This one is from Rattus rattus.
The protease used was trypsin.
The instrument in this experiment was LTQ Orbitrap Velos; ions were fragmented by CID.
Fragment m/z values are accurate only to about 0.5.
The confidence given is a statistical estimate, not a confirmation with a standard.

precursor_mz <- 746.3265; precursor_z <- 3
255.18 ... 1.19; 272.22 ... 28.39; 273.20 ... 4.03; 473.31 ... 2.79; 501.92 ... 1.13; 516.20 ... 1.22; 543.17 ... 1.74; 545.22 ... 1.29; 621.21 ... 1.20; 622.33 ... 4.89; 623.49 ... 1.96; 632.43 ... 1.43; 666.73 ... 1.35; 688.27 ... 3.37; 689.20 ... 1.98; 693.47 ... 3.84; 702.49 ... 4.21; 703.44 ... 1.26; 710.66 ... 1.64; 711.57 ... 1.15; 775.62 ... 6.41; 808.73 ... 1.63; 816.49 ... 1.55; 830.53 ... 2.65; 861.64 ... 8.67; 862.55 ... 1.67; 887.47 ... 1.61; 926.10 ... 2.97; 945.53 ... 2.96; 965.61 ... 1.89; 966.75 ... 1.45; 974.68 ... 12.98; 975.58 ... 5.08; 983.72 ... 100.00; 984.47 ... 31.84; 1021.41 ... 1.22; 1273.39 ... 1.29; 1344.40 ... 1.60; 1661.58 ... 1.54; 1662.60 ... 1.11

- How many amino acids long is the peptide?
  It has 18 residues.

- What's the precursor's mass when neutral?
  2235.958 Da, from (m/z − 1.00728) × 3.

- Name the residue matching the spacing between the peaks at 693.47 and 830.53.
  Observed difference: 137.06. Matching residue: histidine (H). Residue mass: 137.06.

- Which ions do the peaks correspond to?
  - y2+ +PR, 272.22
- y6+, 688.27
- y8+ +AQ, 887.47
- b3+ +(+304.21)-STE, 622.33
- b4+ +A, 693.47
- b5+ +H, 830.53
- b6+ +D, 945.53
- b6++, 473.31
- b12++, 775.62
- b14++ +GD, 861.64
- b15++ +E, 926.10
- b16++ +D, 983.72
- b11-H2O++, 702.49
- b16-H2O++ or y9+, 974.68
- b3+ isotope, 623.49
- y6+ isotope, 689.20

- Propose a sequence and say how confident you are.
  (+304.21)-STEAHDGTC(+57.02)SAQGDEDPR
Confidence in the match: 0.99

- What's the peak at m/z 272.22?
  For m/z 272.22, the assignment is y2+: the last 2 residues (PR), charge 1+.

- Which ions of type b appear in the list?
  b3, b4, b5, b6, b12, b14, b15 and b16.

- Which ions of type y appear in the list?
  y2, y6 and y8.